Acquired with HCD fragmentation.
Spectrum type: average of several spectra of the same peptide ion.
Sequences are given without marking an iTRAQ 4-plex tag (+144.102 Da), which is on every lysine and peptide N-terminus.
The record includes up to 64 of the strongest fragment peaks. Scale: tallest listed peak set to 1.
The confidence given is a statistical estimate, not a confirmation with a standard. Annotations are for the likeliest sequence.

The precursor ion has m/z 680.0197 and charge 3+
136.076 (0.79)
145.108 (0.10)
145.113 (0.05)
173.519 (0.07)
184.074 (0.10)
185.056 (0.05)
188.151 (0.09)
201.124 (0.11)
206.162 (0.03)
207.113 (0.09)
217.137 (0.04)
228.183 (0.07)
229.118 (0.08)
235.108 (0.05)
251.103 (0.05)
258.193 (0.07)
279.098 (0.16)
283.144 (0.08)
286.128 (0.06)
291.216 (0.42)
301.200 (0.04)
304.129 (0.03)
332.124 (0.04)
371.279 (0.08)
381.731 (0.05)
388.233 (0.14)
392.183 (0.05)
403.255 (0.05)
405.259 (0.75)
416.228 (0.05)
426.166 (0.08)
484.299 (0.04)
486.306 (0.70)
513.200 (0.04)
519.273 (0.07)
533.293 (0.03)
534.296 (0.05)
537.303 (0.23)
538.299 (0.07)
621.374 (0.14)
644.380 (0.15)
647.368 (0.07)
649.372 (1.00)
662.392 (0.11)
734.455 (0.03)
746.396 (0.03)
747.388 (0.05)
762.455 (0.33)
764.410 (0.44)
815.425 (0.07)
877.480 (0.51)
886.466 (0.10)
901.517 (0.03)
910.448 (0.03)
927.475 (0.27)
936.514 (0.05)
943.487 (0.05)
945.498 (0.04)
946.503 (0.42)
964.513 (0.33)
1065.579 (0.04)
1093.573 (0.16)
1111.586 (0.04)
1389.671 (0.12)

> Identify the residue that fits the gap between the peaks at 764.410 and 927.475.
A residue mass of 163.063, that of tyrosine (Y), matches the observed gap of 163.065.

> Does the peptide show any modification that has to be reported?
No, none.

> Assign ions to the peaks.
ion	m/z
y1+	291.22
y2+	405.26
y5+	764.41
y6+	927.48
b1+	258.19
b2+	371.28
b3+	486.31
b4+	649.37
b5+	762.46
b6+	877.48
b7+	964.51
b8+	1111.59
b10+	1389.67
y2-NH3+	388.23
y3-NH3+	519.27
y5-H2O+	746.40
y5-NH3+	747.39
y6-NH3+	910.45
b7-H2O+	946.50
b8-H2O+	1093.57
a4+	621.37
a5+	734.46
a7+	936.51
LD-CO internal	201.12
SF-CO internal	207.11
LD internal	229.12
SF internal	235.11
DY-CO internal	251.10
DY internal	279.10
LDY internal	392.18
FYD internal	426.17
DSFY internal	513.20
Y immonium	136.08
tag ion	145.11

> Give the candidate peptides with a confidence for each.
LLDYIDSFYDIMNK
Estimated probability: 0.99

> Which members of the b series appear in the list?
b1, b2, b3, b4, b5, b6, b7, b8 and b10.

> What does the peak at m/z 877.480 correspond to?
The m/z 877.480 peak is b6+, meaning the first 6 residues (LLDYID), charge 1+.